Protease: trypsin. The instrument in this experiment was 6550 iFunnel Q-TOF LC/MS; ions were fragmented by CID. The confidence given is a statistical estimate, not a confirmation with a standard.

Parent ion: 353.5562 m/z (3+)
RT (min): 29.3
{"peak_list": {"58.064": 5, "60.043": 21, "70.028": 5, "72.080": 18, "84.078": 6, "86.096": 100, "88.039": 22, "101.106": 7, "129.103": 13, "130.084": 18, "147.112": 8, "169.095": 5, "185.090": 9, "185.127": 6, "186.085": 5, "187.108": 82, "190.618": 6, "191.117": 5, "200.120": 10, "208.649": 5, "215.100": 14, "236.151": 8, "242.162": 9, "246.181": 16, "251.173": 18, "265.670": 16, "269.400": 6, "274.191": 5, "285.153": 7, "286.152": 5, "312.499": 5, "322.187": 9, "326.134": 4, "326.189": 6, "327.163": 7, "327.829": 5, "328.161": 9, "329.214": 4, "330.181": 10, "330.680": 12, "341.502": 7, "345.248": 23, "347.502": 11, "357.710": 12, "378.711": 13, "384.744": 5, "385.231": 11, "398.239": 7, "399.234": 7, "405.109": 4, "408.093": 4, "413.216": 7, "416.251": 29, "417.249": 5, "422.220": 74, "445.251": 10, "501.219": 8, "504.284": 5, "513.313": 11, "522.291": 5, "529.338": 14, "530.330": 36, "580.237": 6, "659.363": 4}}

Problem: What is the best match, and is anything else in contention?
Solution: KISSINAVVK, probability 99%

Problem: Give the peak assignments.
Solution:
* 60.04 = immonium S
* 72.08 = immonium V
* 86.10 = immonium L/I
* 101.11 = a(1)+
* 129.10 = y(1)-H2O+
* 130.08 = y(1)-NH3+
* 147.11 = y(1)+
* 208.65 = y(4)++
* 246.18 = y(2)+
* 265.67 = y(5)++
* 285.15 = internal NAV
* 322.19 = b(6)++
* 329.21 = b(3)+
* 345.25 = y(3)+
* 357.71 = b(7)++
* 398.24 = b(4)-H2O+
* 416.25 = b(4)+
* 529.34 = b(5)+
* 530.33 = y(5)+